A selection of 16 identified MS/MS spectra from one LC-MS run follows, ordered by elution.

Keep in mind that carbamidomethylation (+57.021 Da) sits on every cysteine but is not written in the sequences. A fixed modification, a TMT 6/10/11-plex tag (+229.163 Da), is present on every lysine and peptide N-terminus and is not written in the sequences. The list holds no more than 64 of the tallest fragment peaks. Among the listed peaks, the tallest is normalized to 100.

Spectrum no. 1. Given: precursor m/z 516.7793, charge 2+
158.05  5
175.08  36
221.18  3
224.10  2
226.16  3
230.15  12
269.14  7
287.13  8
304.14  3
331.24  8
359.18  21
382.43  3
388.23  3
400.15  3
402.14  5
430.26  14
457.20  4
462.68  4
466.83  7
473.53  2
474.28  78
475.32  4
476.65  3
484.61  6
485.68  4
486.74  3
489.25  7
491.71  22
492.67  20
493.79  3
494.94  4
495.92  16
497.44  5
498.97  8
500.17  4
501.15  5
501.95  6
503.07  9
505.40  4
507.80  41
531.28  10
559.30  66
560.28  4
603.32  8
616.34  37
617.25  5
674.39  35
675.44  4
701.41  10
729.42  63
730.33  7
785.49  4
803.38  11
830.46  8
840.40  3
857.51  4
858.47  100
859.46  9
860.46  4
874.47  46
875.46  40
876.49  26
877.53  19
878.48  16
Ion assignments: 175.08 [y1 +R]; 304.14 [y2 +E]; 474.28 [y4 +GL]; 603.32 [y5 +E]; 674.39 [y6 +A]; 359.18 [b1 +E]; 430.26 [b2 +A]; 559.30 [b3 +E]; 616.34 [b4 +G]; 729.42 [b5 +L]; 858.47 [b6 +E]; 158.05 [y1-NH3]; 287.13 [y2-NH3]; 400.15 [y3-NH3]; 457.20 [y4-NH3]; 840.40 [b6-H2O]; 331.24 [a1]; 531.28 [a3]; 701.41 [a5]; 830.46 [a6]; 507.80 [precursor-H2O 2+]; 475.32 [y4 M+1]; 560.28 [b3 M+1]; 617.25 [b4 M+1]; 675.44 [y6 M+1]; 730.33 [b5 M+1]; 859.46 [b6 M+1]
Sequence: EAEGLER
Estimated confidence: 0.99
Lower-ranked matches: n/a
Molecular formula: C40[13C]4H74N11[15N]O16 | Taxon: Mus musculus

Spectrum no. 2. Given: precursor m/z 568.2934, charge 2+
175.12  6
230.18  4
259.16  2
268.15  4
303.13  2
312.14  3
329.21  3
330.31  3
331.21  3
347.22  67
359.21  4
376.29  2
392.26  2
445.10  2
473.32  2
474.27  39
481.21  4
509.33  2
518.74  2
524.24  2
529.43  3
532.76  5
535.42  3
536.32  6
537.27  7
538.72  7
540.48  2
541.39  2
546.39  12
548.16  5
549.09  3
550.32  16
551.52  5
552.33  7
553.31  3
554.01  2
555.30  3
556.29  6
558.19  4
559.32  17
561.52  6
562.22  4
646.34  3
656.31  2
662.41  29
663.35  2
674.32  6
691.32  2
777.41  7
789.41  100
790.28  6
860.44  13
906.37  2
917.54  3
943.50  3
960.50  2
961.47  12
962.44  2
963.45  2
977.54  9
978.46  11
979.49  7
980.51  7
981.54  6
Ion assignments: 175.12 [y1 +R]; 347.22 [y3 +AT]; 662.41 [y6 +SLD]; 777.41 [y7 +D]; 359.21 [b1 +E]; 474.27 [b2 +D]; 674.32 [b4 +SL]; 789.41 [b5 +D]; 860.44 [b6 +A]; 961.47 [b7 +T]; 259.16 [y2-NH3]; 329.21 [y3-H2O]; 656.31 [b4-H2O]; 943.50 [b7-H2O]; 331.21 [a1]; 646.34 [a4]; 559.32 [precursor-H2O 2+]; 663.35 [y6 M+1]; 790.28 [b5 M+1]; 962.44 [b7 M+1]
Sequence: EDSLDATR
Estimated confidence: 0.99
Lower-ranked matches: n/a
Molecular formula: C43[13C]4H79N12[15N]O19 | Taxon: Mus musculus

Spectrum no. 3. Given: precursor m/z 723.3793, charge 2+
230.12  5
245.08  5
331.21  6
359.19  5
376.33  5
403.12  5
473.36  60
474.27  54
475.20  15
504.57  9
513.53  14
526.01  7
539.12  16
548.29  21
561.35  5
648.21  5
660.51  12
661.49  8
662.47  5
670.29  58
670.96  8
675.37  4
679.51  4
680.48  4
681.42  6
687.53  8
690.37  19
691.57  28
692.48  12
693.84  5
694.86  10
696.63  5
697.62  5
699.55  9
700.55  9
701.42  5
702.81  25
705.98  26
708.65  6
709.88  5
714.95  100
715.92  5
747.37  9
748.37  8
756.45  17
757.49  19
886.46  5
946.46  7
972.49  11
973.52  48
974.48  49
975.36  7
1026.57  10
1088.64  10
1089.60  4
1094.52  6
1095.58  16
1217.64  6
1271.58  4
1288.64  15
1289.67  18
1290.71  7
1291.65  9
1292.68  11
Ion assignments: 376.33 [y1 +K]; 473.36 [y2 +P]; 699.55 [y4 +PE]; 756.45 [y5 +G]; 972.49 [y7 +SE]; 359.19 [b1 +E]; 561.35 [b3 +DS]; 690.37 [b4 +E]; 747.37 [b5 +G]; 973.52 [b7 +PE]; 681.42 [y4-H2O]; 331.21 [a1]
Sequence: EDSEGPEPK
Estimated confidence: 0.99
Lower-ranked matches: n/a
Molecular formula: C56[13C]8H102N12[15N]2O23 | Taxon: Mus musculus

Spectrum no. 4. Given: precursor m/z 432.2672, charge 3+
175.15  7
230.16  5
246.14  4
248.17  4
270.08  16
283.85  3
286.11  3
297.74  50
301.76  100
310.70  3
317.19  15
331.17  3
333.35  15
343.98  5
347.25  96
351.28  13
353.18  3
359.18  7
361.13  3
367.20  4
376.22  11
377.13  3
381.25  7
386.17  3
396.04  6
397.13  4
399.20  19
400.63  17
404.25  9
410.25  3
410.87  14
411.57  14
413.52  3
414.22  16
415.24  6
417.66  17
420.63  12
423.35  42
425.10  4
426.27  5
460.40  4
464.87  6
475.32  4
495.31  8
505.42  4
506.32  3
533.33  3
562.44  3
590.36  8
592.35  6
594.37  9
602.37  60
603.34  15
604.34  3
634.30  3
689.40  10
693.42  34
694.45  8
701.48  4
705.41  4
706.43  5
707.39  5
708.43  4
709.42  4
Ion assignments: 376.22 [y1 +K]; 602.37 [y3 +PE]; 301.76 [y3 2+]; 701.48 [y4 +V]; 351.28 [y4 2+]; 400.63 [y5 2+ +V]; 495.31 [b2 +QH]; 594.37 [b3 +V]; 297.74 [b3 2+]; 693.42 [b4 +V]; 347.25 [b4 2+]; 377.13 [y1 M+1]; 603.34 [y3 M+1]; 694.45 [b4 M+1]
Sequence: QHVVPEK
Estimated confidence: 0.95
Lower-ranked matches: n/a
Molecular formula: C53[13C]8H101N13[15N]2O15 | Taxon: Mus musculus

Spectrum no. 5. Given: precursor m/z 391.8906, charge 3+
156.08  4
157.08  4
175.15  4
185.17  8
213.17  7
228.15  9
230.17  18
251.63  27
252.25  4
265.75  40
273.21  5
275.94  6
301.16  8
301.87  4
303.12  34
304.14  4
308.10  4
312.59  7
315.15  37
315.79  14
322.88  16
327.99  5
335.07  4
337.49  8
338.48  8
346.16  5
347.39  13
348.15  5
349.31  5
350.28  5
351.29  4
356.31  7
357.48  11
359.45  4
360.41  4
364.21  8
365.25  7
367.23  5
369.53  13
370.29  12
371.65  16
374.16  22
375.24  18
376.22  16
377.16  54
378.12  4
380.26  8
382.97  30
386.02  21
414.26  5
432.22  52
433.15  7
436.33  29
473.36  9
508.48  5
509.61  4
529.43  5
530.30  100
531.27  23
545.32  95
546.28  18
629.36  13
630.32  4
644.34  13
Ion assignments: 175.15 [y1 +R]; 303.12 [y2 +Q]; 432.22 [y3 +E]; 545.32 [y4 +L]; 273.21 [y4 2+]; 644.34 [y5 +V]; 322.88 [y5 2+]; 530.30 [b2 +YH]; 265.75 [b2 2+]; 629.36 [b3 +V]; 315.15 [b3 2+]; 371.65 [b4 2+ +L]; 436.33 [b5 2+ +E]; 157.08 [y1-H2O]; 414.26 [y3-H2O]; 386.02 [precursor-H2O 3+]; 433.15 [y3 M+1]; 531.27 [b2 M+1]; 546.28 [y4 M+1]; 630.32 [b3 M+1]
Sequence: YHVLEQR
Estimated confidence: 0.98
Lower-ranked matches: n/a
Molecular formula: C50[13C]4H85N14[15N]O14 | Taxon: Mus musculus

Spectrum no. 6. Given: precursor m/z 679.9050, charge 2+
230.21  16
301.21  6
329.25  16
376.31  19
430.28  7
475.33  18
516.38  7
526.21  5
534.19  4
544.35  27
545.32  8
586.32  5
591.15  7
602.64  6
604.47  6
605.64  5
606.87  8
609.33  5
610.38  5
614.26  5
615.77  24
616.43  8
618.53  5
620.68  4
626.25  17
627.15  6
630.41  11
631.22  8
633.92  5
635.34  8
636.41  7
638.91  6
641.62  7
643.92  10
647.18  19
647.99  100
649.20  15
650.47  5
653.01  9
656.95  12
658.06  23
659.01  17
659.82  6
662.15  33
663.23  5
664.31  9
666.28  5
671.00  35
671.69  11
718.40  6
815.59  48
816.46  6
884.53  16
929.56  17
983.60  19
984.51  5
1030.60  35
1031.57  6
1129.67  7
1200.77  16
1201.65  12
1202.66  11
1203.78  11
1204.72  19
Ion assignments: 376.31 [y1 +K]; 475.33 [y2 +V]; 604.47 [y3 +E]; 718.40 [y4 +N]; 815.59 [y5 +P]; 929.56 [y6 +N]; 1030.60 [y7 +T]; 329.25 [b1 +V]; 430.28 [b2 +T]; 544.35 [b3 +N]; 884.53 [b6 +PNE]; 983.60 [b7 +V]; 586.32 [y3-H2O]; 526.21 [b3-H2O]; 301.21 [a1]; 516.38 [a3]; 671.00 [precursor-H2O 2+]; 545.32 [b3 M+1]; 816.46 [y5 M+1]; 984.51 [b7 M+1]; 1031.57 [y7 M+1]
Sequence: VTNPNEVK
Estimated confidence: 0.99
Lower-ranked matches: n/a
Molecular formula: C54[13C]8H105N13[15N]2O18 | Taxon: Mus musculus

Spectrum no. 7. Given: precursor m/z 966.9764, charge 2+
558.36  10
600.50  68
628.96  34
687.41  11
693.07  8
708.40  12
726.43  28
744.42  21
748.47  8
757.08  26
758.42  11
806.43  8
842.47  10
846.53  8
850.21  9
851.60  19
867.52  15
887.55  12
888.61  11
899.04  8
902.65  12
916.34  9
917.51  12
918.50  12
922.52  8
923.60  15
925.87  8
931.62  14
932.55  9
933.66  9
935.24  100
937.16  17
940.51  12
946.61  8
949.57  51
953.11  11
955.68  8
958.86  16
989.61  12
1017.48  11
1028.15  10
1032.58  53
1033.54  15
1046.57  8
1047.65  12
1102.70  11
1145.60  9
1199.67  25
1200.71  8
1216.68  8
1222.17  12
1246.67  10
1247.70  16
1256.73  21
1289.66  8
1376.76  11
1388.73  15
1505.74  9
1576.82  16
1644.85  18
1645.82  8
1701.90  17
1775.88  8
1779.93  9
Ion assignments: 917.51 [y8]; 1046.57 [y9 +E]; 1246.67 [y11 +AE]; 558.36 [b3 +QAE]; 687.41 [b4 +E]; 758.42 [b5 +A]; 887.55 [b6 +E]
Sequence: QAEEAEEQANTQLSR
Estimated confidence: 0.90
Lower-ranked matches: n/a
Molecular formula: C75[13C]4H130N23[15N]O32 | Taxon: Mus musculus

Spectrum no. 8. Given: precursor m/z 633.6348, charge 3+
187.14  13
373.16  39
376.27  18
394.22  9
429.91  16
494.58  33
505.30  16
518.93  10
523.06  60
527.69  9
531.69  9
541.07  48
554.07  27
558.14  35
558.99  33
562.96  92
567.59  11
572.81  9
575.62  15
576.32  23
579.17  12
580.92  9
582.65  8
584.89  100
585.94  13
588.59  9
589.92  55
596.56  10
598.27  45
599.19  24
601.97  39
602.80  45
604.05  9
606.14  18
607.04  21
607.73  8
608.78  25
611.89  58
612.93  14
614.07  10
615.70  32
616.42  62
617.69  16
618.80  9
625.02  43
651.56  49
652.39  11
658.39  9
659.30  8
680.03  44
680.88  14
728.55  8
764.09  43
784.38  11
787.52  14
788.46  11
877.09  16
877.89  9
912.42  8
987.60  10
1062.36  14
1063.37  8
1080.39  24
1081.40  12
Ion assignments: 373.16 [y4]; 541.07 [y6 +PA]; 598.27 [y7 +G]; 784.38 [y9 +DA]; 658.39 [b4]; 787.52 [b5 +E]; 987.60 [b7 +AE]; 558.14 [b9 2+ +GA]; 615.70 [b10 2+ +D]; 651.56 [b11 2+ +A]; 680.03 [b12 2+ +G]; 728.55 [b13 2+ +P]; 764.09 [b14 2+ +A]; 877.09 [b16 2+ +PE]; 912.42 [y11 or b17 2+]
Sequence: SNQVEAEGADAGPAPEAG
Estimated confidence: 0.90
Lower-ranked matches: n/a
Molecular formula: C75[13C]4H124N21[15N]O32 | Taxon: Mus musculus

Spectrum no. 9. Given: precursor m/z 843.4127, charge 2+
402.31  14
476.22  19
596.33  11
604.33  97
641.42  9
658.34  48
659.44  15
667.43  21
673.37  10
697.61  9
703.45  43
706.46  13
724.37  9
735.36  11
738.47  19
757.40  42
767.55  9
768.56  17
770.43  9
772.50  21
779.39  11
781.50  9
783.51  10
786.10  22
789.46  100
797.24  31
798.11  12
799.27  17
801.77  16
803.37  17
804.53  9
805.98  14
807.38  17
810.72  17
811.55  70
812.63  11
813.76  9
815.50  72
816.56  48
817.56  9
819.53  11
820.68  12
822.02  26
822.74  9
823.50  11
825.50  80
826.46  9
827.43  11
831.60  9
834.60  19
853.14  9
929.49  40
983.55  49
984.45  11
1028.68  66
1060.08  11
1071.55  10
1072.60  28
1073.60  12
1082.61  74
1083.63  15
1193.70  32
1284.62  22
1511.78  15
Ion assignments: 658.34 [y6]; 757.40 [y7 +V]; 983.55 [y9 +PE]; 1082.61 [y10 +V]; 1284.62 [y12 +SD]; 402.31 [b2 +GD]; 604.33 [b4 +SD]; 703.45 [b5 +V]; 929.49 [b7 +PE]; 1028.68 [b8 +V]; 1511.78 [b13]; 772.50 [a6]; 834.60 [precursor-H2O 2+]; 659.44 [y6 M+1]; 984.45 [y9 M+1]; 1083.63 [y10 M+1]
Sequence: GDSDVPEVPPSSDR
Estimated confidence: 0.90
Lower-ranked matches: n/a
Molecular formula: C67[13C]4H113N18[15N]O28 | Taxon: Mus musculus

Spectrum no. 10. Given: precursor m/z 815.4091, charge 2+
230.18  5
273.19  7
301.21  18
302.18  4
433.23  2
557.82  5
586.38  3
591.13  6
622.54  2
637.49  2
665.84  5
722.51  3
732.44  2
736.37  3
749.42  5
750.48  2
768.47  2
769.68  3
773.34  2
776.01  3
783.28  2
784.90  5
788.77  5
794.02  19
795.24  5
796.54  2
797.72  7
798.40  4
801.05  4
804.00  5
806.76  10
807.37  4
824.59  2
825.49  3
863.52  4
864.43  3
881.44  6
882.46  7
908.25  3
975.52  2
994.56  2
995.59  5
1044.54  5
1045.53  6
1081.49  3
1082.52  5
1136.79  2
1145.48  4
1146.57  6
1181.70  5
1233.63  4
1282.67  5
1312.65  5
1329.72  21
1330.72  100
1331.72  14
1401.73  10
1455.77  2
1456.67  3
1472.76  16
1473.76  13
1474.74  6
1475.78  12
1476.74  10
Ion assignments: 824.59 [y8]; 881.44 [y9 +G]; 1044.54 [y10 +Y]; 1145.48 [y11 +T]; 1329.72 [y13 +PS]; 301.21 [b1 +A]; 586.38 [b4 +PST]; 994.56 [b8]; 1081.49 [b9 +S]; 1455.77 [b13]; 433.23 [y4-NH3]; 1312.65 [y13-NH3]; 273.19 [a1]
Sequence: APSTYGGMSVTSSR
Estimated confidence: 0.99
Lower-ranked matches: n/a
Molecular formula: C65[13C]4H113N18[15N]O24S | Taxon: Mus musculus

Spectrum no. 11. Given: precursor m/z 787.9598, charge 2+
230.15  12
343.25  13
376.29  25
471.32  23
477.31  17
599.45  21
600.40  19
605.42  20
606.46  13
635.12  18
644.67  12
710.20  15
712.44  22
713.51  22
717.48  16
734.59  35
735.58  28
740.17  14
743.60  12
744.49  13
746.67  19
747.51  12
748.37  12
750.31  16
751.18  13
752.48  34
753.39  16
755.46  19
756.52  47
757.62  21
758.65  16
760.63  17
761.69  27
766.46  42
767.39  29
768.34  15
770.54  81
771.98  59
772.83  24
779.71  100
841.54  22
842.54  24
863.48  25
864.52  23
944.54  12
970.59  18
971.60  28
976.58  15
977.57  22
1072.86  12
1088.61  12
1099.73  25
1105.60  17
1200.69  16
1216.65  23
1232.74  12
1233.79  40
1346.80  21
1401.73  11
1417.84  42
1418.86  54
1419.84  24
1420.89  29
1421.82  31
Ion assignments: 376.29 [y1 +K]; 477.31 [y2 +T]; 605.42 [y3 +Q]; 734.59 [y4 +E]; 863.48 [y5 +E]; 976.58 [y6 +L]; 1232.74 [y8 +QQ]; 343.25 [b1 +L]; 471.32 [b2 +Q]; 599.45 [b3 +Q]; 712.44 [b4 +L]; 841.54 [b5 +E]; 970.59 [b6 +E]; 717.48 [y4-NH3]
Sequence: LQQLEEQTK
Estimated confidence: 0.99
Lower-ranked matches: n/a
Molecular formula: C63[13C]8H121N15[15N]2O22 | Taxon: Mus musculus

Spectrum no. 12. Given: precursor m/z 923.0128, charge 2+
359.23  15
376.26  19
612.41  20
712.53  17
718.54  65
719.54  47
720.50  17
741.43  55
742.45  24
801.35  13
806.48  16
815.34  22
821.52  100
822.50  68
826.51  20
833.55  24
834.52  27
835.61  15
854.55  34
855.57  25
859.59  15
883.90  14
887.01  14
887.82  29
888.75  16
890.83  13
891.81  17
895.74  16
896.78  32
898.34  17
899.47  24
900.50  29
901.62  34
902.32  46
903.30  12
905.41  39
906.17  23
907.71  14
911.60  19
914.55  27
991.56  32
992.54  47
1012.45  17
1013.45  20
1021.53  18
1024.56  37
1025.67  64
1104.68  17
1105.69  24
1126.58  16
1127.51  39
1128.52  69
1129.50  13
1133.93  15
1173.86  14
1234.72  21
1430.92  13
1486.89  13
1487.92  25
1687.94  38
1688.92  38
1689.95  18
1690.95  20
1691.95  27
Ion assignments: 376.26 [y1 +K]; 821.52 [y5]; 991.56 [y7 +GL]; 1104.68 [y8 +I]; 1486.89 [y12]; 359.23 [b1 +E]; 612.41 [b4 +GPV]; 741.43 [b5 +E]; 854.55 [b6 +I]; 911.60 [b7 +G]; 1024.56 [b8 +L]; 826.51 [a6]; 742.45 [b5 M+1]; 822.50 [y5 M+1]
Sequence: EGPVEIGLPCSTK
Estimated confidence: 0.99
Lower-ranked matches: n/a
Molecular formula: C75[13C]8H139N17[15N]2O25S | Taxon: Mus musculus

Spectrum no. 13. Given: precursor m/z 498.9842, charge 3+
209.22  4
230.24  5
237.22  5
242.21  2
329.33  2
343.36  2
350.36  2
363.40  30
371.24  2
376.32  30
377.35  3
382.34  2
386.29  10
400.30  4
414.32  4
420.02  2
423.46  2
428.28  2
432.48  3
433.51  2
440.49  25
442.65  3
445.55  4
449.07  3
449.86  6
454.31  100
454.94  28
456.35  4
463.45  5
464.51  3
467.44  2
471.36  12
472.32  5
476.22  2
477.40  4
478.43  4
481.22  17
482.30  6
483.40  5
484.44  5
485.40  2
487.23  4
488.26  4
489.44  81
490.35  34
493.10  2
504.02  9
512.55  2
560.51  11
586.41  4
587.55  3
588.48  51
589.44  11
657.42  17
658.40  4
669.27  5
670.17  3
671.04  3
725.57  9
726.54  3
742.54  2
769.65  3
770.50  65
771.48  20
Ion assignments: 376.32 [y1 +K]; 489.44 [y2 +L]; 588.48 [y3 +V]; 725.57 [y4 +H]; 363.40 [y4 2+]; 343.36 [b1 +L]; 586.41 [b3 +EN]; 657.42 [b4 +A]; 770.50 [b5 +L]; 504.02 [b7 2+ +HV]; 560.51 [b8 2+ +L]; 471.36 [y2-H2O]; 454.31 [b6 2+ or b2-H2O]; 377.35 [y1 M+1]; 490.35 [y2 M+1]; 589.44 [y3 M+1]; 658.40 [b4 M+1]; 726.54 [y4 M+1]; 771.48 [b5 M+1]
Sequence: LENALHVLK
Estimated confidence: 0.99
Lower-ranked matches: n/a
Molecular formula: C63[13C]8H121N15[15N]2O17 | Taxon: Mus musculus

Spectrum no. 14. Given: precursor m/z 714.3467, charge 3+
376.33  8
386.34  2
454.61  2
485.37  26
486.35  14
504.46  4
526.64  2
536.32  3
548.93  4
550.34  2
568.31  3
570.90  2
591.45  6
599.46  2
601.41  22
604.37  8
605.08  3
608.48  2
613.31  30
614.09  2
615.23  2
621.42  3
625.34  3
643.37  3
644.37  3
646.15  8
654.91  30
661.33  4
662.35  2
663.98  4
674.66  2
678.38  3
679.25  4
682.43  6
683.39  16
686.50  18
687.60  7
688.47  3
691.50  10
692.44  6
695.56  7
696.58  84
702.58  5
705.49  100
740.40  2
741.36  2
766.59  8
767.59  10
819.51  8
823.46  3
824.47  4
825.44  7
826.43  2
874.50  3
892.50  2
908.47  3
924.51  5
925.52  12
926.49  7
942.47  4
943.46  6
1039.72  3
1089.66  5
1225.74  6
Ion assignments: 376.33 [y1 +K]; 504.46 [y2 +Q]; 591.45 [y3 +S]; 892.50 [y6 +DAD]; 608.48 [y8 2+ +YC]; 825.44 [b5]; 1089.66 [b7 +TY]; 625.34 [b8 2+ +C]; 908.47 [b6-H2O]; 826.43 [b5 M+1]
Sequence: DYFGLTYCDADSQK
Estimated confidence: 0.90
Lower-ranked matches: n/a
Molecular formula: C89[13C]8H143N19[15N]2O31S | Taxon: Mus musculus

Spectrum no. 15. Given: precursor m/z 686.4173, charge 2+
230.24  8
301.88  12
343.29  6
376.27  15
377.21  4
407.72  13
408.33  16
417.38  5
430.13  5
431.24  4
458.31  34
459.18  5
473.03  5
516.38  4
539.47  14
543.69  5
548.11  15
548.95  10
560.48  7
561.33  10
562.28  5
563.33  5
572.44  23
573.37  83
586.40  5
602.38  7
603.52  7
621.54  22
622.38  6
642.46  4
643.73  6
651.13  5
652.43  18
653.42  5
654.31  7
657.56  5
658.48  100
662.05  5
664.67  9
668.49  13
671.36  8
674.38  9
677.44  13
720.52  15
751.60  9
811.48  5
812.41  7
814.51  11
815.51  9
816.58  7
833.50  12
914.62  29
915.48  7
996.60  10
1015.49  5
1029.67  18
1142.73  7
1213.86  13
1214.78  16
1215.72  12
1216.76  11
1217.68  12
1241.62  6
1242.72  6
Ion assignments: 376.27 [y1 +K]; 539.47 [y2 +Y]; 652.43 [y3 +L]; 751.60 [y4 +V]; 914.62 [y5 +Y]; 1029.67 [y6 +D]; 343.29 [b1 +I]; 458.31 [b2 +D]; 621.54 [b3 +Y]; 720.52 [b4 +V]; 833.50 [b5 +L]; 996.60 [b6 +Y]; 677.44 [precursor-H2O 2+]; 377.21 [y1 M+1]; 459.18 [b2 M+1]; 622.38 [b3 M+1]; 653.42 [y3 M+1]; 915.48 [y5 M+1]
Sequence: IDYVLYK
Estimated confidence: 0.99
Lower-ranked matches: n/a
Molecular formula: C61[13C]8H108N10[15N]2O16 | Taxon: Mus musculus

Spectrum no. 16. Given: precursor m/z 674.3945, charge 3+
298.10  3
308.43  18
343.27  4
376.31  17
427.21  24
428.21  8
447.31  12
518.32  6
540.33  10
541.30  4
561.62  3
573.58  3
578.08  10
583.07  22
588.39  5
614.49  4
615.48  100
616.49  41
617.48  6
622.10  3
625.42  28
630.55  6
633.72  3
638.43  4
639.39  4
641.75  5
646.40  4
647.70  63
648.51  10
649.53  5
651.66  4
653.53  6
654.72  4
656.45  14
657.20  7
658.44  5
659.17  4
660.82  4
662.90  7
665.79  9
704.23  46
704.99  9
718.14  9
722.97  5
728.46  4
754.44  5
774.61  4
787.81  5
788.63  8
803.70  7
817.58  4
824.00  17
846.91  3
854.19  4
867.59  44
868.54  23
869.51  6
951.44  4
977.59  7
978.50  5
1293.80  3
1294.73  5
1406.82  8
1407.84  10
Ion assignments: 376.31 [y1 +K]; 447.31 [y2 +A]; 518.32 [y3 +A]; 615.48 [y4 +P]; 308.43 [y4 2+]; 728.46 [y5 +L]; 578.08 [y9 2+]; 343.27 [b1 +L]; 754.44 [b5]; 867.59 [b6 +L]; 583.07 [b9 2+ +PEA]; 1293.80 [b10 +E]; 647.70 [b10 2+]; 1406.82 [b11 +L]; 704.23 [b11 2+]; 625.42 [y10-H2O 2+]; 718.14 [y12-H2O 2+]; 638.43 [b10-H2O 2+]; 616.49 [y4 M+1]; 868.54 [b6 M+1]
Sequence: LPEGQLPEAELPAAK
Estimated confidence: 0.99
Lower-ranked matches: n/a
Molecular formula: C86[13C]8H155N19[15N]2O27 | Taxon: Mus musculus

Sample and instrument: Sampled organism(s): Mus musculus. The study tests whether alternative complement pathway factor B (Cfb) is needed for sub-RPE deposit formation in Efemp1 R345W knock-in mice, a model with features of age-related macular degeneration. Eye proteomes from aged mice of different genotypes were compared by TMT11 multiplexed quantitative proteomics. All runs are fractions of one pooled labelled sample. Proteolysis was carried out with trypsin. Run on Orbitrap Fusion Lumos, fragmented with CID. Fragment tolerance: 0.5 m/z.